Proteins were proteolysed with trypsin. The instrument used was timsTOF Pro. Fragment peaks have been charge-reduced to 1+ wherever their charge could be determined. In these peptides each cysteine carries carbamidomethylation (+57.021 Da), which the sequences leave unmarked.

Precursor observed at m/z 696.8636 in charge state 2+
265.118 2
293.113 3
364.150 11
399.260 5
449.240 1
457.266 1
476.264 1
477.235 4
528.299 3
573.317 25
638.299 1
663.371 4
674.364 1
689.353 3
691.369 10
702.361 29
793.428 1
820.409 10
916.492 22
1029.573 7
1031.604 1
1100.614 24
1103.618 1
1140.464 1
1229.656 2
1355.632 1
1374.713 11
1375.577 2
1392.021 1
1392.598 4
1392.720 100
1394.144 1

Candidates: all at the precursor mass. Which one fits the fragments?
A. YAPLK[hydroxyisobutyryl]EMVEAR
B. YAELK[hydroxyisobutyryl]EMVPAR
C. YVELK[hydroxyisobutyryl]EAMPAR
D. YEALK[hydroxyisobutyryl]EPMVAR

D
Looking at matched b and y ions, we get 1 for A, 9 for B, 1 for C and 12 for D.

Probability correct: 90%
Assigned peaks: {"a2": 265.12, "b2": 293.11, "b3": 364.15, "internal-ALK[hydroxyisobutyryl]": 399.26, "a4": 449.24, "internal-LK[hydroxyisobutyryl]E": 457.27, "y4": 476.26, "b4": 477.24, "internal-EALK[hydroxyisobutyryl]": 528.30, "y5": 573.32, "a5": 663.37, "b5": 691.37, "y6": 702.36, "b6": 820.41, "y7": 916.49, "y8": 1029.57, "y9": 1100.61, "y10": 1229.66, "prec": 1392.72}